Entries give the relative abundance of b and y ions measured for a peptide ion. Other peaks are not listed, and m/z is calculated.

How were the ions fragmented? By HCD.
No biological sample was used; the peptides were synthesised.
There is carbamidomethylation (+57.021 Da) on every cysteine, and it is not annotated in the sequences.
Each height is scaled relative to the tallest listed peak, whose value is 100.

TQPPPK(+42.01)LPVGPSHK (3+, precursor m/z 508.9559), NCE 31
{147.113, 3} <y1>
{230.114, 32} <b2>
{284.172, 5} <y2>
{346.192, 4} <b6²⁺>
{361.203, 14} <y7²⁺>
{468.257, 4} <y4>
{521.272, 2} <b5>
{525.278, 26} <y5>
{551.324, 24} <y10²⁺>
{599.851, 76} <y11²⁺>
{624.346, 7} <y6>
{648.377, 100} <y12²⁺>
{691.377, 5} <b6>
{721.399, 45} <y7>
{804.461, 3} <b7>
{834.483, 7} <y8>
{1004.589, 2} <y9>
{1101.641, 15} <y10>
{1198.694, 3} <y11>

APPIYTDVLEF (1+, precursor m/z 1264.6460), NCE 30
{169.097, 33} <b2>
{266.150, 51} <b3>
{379.234, 55} <b4>
{542.297, 48} <b5>
{643.345, 19} <b6>
{758.372, 44} <b7>
{857.440, 100} <b8>
{970.524, 38} <b9>
{1099.567, 20} <b10>
{1193.609, 26} <y10>

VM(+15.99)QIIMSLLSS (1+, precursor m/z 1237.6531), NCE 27
{247.111, 10} <b2>
{375.170, 42} <b3>
{488.254, 100} <b4>
{601.338, 80} <b5>
{732.378, 47} <b6>
{750.407, 9} <y7>
{819.410, 60} <b7>
{932.494, 74} <b8>
{1045.578, 39} <b9>
{1132.610, 10} <b10>

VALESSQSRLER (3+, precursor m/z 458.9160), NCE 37
{171.113, 38} <b2>
{175.119, 69} <y1>
{284.197, 2} <b3>
{287.177, 1} <y4²⁺>
{304.162, 4} <y2>
{330.693, 2} <y5²⁺>
{394.722, 2} <y6²⁺>
{417.246, 8} <y3>
{438.238, 11} <y7²⁺>
{481.754, 85} <y8²⁺>
{546.276, 75} <y9²⁺>
{602.818, 100} <y10²⁺>
{638.336, 80} <y11²⁺>
{660.379, 2} <y5>
{875.469, 1} <y7>
{962.501, 2} <y8>
{1091.544, 2} <y9>

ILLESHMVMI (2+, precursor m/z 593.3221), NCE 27
{132.102, 34} <y1>
{227.175, 68} <b2>
{263.142, 47} <y2>
{462.255, 18} <b8²⁺>
{480.238, 11} <y8²⁺>
{824.433, 26} <b7>
{846.385, 13} <y7>
{923.502, 90} <b8>
{959.469, 100} <y8>
{1054.542, 55} <b9>
{1072.553, 18} <y9>

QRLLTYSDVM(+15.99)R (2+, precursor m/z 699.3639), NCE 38
{175.119, 54} <y1>
{285.167, 22} <b2>
{398.251, 4} <b3>
{421.223, 12} <y3>
{489.256, 4} <b8²⁺>
{511.335, 8} <b4>
{612.383, 10} <b5>
{775.446, 4} <b6>
{786.345, 2} <y6>
{862.478, 4} <b7>
{887.393, 2} <y7>
{977.505, 100} <b8>
{1000.477, 1} <y8>
{1076.573, 10} <b9>
{1113.561, 2} <y9>

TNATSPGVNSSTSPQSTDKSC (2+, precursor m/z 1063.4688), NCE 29
{179.048, 1} <y1>
{216.098, 20} <b2>
{266.081, 4} <y2>
{287.135, 24} <b3>
{388.183, 11} <b4>
{394.175, 9} <y3>
{475.215, 10} <b5>
{509.202, 9} <y4>
{610.250, 8} <y5>
{629.289, 2} <b7>
{697.282, 14} <y6>
{699.794, 1} <y13²⁺>
{728.357, 9} <b8>
{826.365, 100} <y16²⁺>
{842.400, 2} <b9>
{869.881, 27} <y17²⁺>
{920.405, 3} <y18²⁺>
{922.393, 53} <y8>
{929.432, 1} <b10>
{955.923, 3} <y19²⁺>
{1009.425, 20} <y9>
{1110.473, 7} <y10>
{1117.512, 1} <b12>
{1197.505, 10} <y11>
{1204.544, 3} <b13>
{1284.537, 12} <y12>
{1398.580, 25} <y13>
{1429.655, 1} <b15>
{1497.649, 3} <y14>
{1554.670, 5} <y15>
{1651.723, 36} <y16>
{1738.755, 7} <y17>
{1839.802, 1} <y18>

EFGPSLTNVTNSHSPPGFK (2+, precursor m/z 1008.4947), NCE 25
{448.255, 19} <y4>
{545.308, 100} <y5>
{631.309, 12} <b6>
{632.340, 31} <y6>
{841.928, 44} <y16²⁺>
{856.431, 12} <y8>
{870.439, 81} <y17²⁺>
{943.973, 12} <y18²⁺>
{970.474, 12} <y9>
{1071.522, 50} <y10>
{1170.590, 12} <y11>
{1284.633, 25} <y12>
{1384.649, 12} <b13>
{1385.681, 50} <y13>
{1471.681, 31} <b14>

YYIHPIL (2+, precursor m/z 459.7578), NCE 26
{132.102, 30} <y1>
{245.186, 7} <y2>
{327.134, 35} <b2>
{337.668, 3} <b5²⁺>
{342.239, 100} <y3>
{378.226, 2} <y6²⁺>
{394.211, 8} <b6²⁺>
{479.298, 24} <y4>
{577.277, 24} <b4>
{592.382, 73} <y5>
{674.330, 9} <b5>
{755.445, 80} <y6>
{787.414, 24} <b6>